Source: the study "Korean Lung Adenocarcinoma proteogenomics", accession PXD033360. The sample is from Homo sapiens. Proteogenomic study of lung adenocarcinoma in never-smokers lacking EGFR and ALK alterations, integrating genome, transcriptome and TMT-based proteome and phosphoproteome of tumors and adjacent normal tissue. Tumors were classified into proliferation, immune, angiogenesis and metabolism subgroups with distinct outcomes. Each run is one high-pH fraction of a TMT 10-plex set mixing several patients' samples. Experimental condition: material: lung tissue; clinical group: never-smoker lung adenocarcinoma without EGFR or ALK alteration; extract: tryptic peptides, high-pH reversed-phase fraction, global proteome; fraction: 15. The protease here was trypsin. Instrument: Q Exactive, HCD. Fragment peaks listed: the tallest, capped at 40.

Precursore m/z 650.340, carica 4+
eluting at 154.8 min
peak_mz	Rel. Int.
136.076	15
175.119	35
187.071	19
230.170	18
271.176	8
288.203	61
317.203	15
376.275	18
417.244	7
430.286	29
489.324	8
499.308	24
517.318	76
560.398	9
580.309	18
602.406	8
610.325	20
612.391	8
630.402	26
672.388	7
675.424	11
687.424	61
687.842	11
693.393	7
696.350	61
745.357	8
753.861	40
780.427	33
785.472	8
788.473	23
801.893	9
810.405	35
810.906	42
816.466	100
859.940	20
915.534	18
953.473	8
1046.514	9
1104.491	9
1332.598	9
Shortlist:
1. [TMT6plex]-SLSLGEVLDGDRM[Oxidation]AESLYEIR: 99%
Modifications: a TMT 6/10/11-plex tag on the N-terminus and oxidation on M13
Molecular formula: C108[13C]4H185N28[15N]O39S
Intensity explained: 66%
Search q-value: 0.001
Protein match: Transmembrane 9 superfamily member 1 (TM9SF1, O15321)
Position in protein: 76-96
Organism: Homo sapiens
Interpreted peaks: immonium Y = 136.076, y1 = 175.119, int GE = 187.071, whole tag = 230.170, y2-17 = 271.176, y2 = 288.203, b1 = 317.203, y3 = 417.244, b2 = 430.286, a3 = 489.324, b3-18 = 499.308, b3 = 517.318, y4 = 580.309, a4 = 602.406, b4-18 = 612.391, b4 = 630.402, b5 = 687.424, y5 = 693.393, y6 = 780.427, a6 = 788.473, b6 = 816.466, b7 = 915.534, b16^2 = 953.473